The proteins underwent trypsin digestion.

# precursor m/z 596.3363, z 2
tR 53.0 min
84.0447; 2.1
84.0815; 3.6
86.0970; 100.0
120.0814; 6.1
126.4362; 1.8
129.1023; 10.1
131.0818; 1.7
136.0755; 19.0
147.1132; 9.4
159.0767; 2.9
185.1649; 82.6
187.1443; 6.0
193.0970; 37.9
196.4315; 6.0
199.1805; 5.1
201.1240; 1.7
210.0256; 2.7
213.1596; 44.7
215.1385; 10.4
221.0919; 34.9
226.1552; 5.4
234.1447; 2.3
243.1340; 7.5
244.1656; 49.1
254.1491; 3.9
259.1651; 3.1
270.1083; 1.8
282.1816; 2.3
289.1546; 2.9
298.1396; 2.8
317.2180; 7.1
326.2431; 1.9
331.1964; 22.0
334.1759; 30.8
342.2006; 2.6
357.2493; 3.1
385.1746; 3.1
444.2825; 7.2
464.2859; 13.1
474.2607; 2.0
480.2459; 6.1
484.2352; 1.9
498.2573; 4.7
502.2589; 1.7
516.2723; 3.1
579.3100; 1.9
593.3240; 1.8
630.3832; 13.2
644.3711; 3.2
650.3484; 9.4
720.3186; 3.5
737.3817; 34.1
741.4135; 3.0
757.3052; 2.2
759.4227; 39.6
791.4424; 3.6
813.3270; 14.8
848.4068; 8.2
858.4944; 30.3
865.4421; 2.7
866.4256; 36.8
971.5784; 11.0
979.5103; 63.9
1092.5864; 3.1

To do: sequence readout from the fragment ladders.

Precursor at m/z 596.3363 and 2+, hence neutral mass 1190.658 Da.

The y series is read from the C-terminus and starts from water plus a proton (19.018):
y1 147.1132: +128.0954 = K
y3 317.2180: +170.1048 = a gap that could be A + V, or G + L/I
y4 464.2859: +147.0679 = F
y5 593.3240: +129.0381 = E
y6 650.3484: +57.0244 = G
y7 737.3817: +87.0333 = S
y8 866.4256: +129.0439 = E
y9 979.5103: +113.0847 = L/I
y10 1092.5864: +113.0761 = L/I
MH+ minus the last y ion: 99.08 = V

b series, N-terminal end first, starting from the mass of a proton (1.007):
b2 213.1596: +212.1523 = a gap that could be L/I + V
b3 326.2431: +113.0835 = L/I

Partial sequence: VLLESGEF[gap 170.1048]K. L stands for leucine or isoleucine, which have the same mass.

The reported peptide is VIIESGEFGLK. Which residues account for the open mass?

The gap of 170.1048 is GL, calculated 170.106.
Calculated mass 1190.655 Da; observed 1190.658 Da.

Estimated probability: 99%
Peak labels: 84.04 (imm E-H2O) | 84.08 (imm K-NH3) | 86.10 (imm L/I) | 120.08 (imm F) | 129.10 (y(1)-H2O) | 147.11 (y(1)) | 185.16 (a(2)) | 213.16 (b(2)) | 215.14 (int(IE-CO)) | 243.13 (int(IE)) | 317.22 (y(3)) | 326.24 (b(3)) | 464.29 (y(4)) | 593.32 (y(5)) | 650.35 (y(6)) | 737.38 (y(7)) | 848.41 (y(8)-H2O) | 866.43 (y(8)) | 979.51 (y(9)) | 1092.59 (y(10))
Apparently also in the isolation window: GYLVESVSIPK, 2+, precursor 596.34. Ions: 221.09 (b(2)) | 244.17 (y(2)) | 334.18 (b(3)) | 357.25 (y(3)) | 444.28 (y(4)) | 630.38 (y(6)) | 759.42 (y(7)) | 858.49 (y(8)) | 971.58 (y(9))